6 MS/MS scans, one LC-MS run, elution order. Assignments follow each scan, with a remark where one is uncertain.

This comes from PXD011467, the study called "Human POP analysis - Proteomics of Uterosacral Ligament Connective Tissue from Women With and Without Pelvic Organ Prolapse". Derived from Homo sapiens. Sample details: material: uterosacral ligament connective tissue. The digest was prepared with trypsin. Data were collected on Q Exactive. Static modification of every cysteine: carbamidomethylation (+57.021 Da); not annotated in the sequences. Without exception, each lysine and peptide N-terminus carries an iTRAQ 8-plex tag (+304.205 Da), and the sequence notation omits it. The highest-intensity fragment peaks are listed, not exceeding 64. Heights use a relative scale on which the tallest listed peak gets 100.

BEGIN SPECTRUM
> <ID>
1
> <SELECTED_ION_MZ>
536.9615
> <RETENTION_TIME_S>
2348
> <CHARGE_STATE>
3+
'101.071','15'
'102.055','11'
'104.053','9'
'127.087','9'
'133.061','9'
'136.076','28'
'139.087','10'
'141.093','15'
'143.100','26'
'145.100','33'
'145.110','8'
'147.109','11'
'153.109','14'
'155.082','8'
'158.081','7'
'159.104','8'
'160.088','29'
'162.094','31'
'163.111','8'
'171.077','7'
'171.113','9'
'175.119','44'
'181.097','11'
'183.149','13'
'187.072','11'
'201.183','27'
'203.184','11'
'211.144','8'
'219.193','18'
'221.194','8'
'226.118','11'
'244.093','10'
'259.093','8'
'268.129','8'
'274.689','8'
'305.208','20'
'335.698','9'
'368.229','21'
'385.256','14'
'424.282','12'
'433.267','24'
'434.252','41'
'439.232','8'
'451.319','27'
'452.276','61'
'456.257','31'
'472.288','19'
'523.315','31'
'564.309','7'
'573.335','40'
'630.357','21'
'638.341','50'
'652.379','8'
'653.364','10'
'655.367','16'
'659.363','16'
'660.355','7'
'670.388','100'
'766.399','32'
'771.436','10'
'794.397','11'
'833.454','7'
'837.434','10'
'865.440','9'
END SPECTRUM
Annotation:
y1 +R: 175.119
y5: 573.335
y6 +G: 630.357
b1 +Q: 433.267
b2 +M: 564.309
b4 +TE: 794.397
b5 +A: 865.440
immonium Q: 101.071
immonium E: 102.055
immonium M: 104.053
Best candidate: QMTEAIGPSTIR selected as M+1 - highly likely
Modifications: only the fixed ones
Protein match: Major vault protein (MVP, Q14764)
Position in protein: 797-808

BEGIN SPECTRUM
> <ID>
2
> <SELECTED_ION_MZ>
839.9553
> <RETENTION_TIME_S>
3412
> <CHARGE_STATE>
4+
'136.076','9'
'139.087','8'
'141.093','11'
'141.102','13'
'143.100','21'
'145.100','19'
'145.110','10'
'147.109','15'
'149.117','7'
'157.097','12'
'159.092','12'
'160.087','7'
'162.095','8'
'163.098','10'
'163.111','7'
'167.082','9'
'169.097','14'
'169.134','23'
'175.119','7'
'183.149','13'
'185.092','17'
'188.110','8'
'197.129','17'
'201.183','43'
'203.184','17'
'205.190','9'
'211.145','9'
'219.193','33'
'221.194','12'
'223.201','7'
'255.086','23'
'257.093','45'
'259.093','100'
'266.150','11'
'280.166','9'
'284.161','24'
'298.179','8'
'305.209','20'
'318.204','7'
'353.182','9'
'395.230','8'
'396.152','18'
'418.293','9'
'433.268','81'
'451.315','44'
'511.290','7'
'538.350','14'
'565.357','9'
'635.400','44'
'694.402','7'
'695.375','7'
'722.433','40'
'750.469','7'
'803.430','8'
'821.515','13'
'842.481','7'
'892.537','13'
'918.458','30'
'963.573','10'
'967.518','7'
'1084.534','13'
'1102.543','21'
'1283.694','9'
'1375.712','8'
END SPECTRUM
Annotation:
y1 +K: 451.315
y2 +S: 538.350
y3 +P: 635.400
y3^2: 318.204
y4 +S: 722.433
y6 +AV: 892.537
y7 +A: 963.573
y15^2: 842.481
b1 +Q: 433.268
b4 +PSW: 803.430
b5 +D: 918.458
b7 +PS: 1102.543
b7-H2O: 1084.534
int. PAP: 266.150
int. SPV: 284.161
int. PAPS: 353.182
int. PSPL: 395.230
immonium W: 159.092
tag ion: 305.209
Best candidate: QPSWDPSPVSSTVPAPSPLSAAAVSPSK selected as M+1 - highly likely
Modifications: only the fixed ones
Protein match: Reticulon-4 (RTN4, Q9NQC3)
Position in protein: 105-132

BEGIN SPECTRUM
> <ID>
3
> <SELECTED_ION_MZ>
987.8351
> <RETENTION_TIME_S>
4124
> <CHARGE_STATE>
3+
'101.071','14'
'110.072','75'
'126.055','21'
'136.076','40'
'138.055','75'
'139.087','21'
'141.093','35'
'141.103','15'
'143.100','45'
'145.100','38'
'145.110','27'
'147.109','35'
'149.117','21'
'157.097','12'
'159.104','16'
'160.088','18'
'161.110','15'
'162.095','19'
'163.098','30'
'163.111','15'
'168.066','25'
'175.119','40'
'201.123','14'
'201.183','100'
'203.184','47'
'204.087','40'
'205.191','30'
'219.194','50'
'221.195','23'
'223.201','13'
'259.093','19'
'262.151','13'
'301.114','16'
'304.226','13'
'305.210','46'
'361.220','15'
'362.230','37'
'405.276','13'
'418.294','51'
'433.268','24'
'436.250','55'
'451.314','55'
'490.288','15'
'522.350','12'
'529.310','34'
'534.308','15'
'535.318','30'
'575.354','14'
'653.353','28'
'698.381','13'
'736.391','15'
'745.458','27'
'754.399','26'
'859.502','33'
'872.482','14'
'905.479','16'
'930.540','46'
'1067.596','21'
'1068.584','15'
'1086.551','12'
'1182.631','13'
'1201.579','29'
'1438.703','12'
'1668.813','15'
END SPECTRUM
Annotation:
y1 +R: 175.119
y2 +S: 262.151
y3 +V: 361.220
y5 +TL: 575.354
y7 +GL: 745.458
y8 +N: 859.502
y9 +A: 930.540
y10 +H: 1067.596
y10^2: 534.308
b1 +G: 362.230
b2 +A: 433.268
b3 +G: 490.288
b4 +Y: 653.353
b5 +T: 754.399
b8 +FGQ: 1086.551
b9 +D: 1201.579
b5-H2O: 736.391
a2: 405.276
int. GQD: 301.114
immonium Q: 101.071
immonium H: 110.072
immonium Y: 136.076
tag ion: 305.210
Best candidate: GAGYTFGQDISETFNHANGLTLVSR selected as M+2 - more likely than not / GAGYTFGQDISETFN(+0.98)HANGLTLVSR selected as M+1 - less likely
A deamidated peptide is hard to tell from a heavier isotope of the unmodified one.

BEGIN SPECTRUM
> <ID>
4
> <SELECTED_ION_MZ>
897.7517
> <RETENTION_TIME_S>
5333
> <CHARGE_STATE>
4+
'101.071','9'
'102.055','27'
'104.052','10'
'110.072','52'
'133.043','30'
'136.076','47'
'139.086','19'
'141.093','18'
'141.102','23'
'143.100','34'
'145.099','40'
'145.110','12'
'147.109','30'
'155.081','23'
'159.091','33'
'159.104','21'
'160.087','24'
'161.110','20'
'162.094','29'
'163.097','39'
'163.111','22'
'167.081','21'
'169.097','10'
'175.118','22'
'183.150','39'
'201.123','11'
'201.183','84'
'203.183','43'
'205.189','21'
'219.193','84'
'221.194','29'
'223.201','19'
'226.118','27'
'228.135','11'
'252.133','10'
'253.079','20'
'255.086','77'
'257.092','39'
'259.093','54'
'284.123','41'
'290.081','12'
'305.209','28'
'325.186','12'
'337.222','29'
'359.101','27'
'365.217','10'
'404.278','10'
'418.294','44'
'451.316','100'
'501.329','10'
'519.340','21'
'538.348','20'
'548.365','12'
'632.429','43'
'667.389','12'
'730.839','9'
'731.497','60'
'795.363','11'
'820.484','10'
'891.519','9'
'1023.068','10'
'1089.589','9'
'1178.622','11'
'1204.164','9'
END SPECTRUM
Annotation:
y1 +K: 451.316
y17^2: 1204.164
b1 +L: 418.294
b2 +T: 519.340
b3 +L: 632.429
b4 +V: 731.497
b5 +C: 891.519
b8 +ESA: 1178.622
b2-H2O: 501.329
b7-H2O: 1089.589
immonium E: 102.055
immonium M: 104.052
immonium C(cam): 133.043
tag ion: 305.209
Best candidate: LTLVCESAPGPITMDLTGDLEALKK selected as M+3 - highly likely
Modifications: only the fixed ones
Protein match: Rho GDP-dissociation inhibitor 2 (ARHGDIB, P52566)
Position in protein: 72-96

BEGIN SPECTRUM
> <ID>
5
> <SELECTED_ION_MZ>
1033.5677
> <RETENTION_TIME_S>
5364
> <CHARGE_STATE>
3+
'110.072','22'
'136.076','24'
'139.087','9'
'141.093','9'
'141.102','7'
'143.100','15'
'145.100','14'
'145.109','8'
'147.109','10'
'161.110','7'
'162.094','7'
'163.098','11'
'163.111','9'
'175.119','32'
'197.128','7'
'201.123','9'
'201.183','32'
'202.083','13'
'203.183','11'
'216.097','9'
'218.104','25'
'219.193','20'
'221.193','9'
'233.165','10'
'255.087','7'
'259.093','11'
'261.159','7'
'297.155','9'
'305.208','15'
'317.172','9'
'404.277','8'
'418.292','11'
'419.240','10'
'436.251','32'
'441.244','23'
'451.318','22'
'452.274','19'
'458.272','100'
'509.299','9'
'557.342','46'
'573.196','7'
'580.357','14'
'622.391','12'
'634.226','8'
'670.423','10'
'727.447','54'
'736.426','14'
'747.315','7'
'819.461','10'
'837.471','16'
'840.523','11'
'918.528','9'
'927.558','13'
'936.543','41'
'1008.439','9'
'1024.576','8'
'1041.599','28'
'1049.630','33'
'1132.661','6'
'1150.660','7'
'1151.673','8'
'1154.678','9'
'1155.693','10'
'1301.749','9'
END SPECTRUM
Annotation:
y1 +R: 175.119
y4 +PSV: 458.272
y5 +V: 557.342
y6 +I: 670.423
y7 +G: 727.447
y8 +I: 840.523
y9 +S: 927.558
y10 +N: 1041.599
y11 +I: 1154.678
y12 +F: 1301.749
b1 +F: 452.274
b2 +G: 509.299
b3 +L: 622.391
b4 +N: 736.426
b5 +T: 837.471
b6 +V: 936.543
b7 +L: 1049.630
b8 +T: 1150.660
y4-NH3: 441.244
y10-NH3: 1024.576
b5-H2O: 819.461
b6-H2O: 918.528
b8-H2O: 1132.661
int. VP: 197.128
int. TV: 201.123
int. NS: 202.083
int. NT: 216.097
int. LF-CO: 233.165
int. LF: 261.159
b8 M+1: 1151.673
Best candidate: FGLNTVLTTDNSDLFINSIGIVPSVR selected as M+2 - highly likely
Modifications: only the fixed ones
Protein match: Prenylcysteine oxidase 1 (PCYOX1, Q9UHG3)
Position in protein: 365-390

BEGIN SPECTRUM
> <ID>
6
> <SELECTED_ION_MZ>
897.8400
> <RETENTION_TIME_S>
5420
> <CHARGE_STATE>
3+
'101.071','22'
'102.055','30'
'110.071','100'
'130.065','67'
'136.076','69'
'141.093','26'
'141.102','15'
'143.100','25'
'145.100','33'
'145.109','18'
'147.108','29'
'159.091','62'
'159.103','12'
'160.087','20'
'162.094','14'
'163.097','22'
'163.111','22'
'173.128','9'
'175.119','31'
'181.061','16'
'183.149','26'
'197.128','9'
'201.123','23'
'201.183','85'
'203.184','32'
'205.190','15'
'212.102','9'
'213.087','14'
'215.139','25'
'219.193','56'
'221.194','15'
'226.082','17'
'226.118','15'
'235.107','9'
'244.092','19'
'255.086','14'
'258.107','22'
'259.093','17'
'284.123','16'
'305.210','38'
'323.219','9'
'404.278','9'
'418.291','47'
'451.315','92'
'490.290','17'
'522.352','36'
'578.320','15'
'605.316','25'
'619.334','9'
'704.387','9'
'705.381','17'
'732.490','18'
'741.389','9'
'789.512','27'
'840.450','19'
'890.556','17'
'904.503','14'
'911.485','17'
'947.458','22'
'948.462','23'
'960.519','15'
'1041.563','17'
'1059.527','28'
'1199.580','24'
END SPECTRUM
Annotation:
y1 +K: 451.315
y2 +A: 522.352
y4 +PI: 732.490
y5 +G: 789.512
y6 +T: 890.556
b1 +I: 418.291
b6: 1059.527
immonium E: 102.055
immonium Y: 136.076
immonium W: 159.091
tag ion: 305.210
Best candidate: ISFDEYWTLIGGITGPIAK selected as M+2 - highly likely
Modifications: only the fixed ones
Protein match: Protein S100-A16 (S100A16, Q96FQ6)
Position in protein: 74-92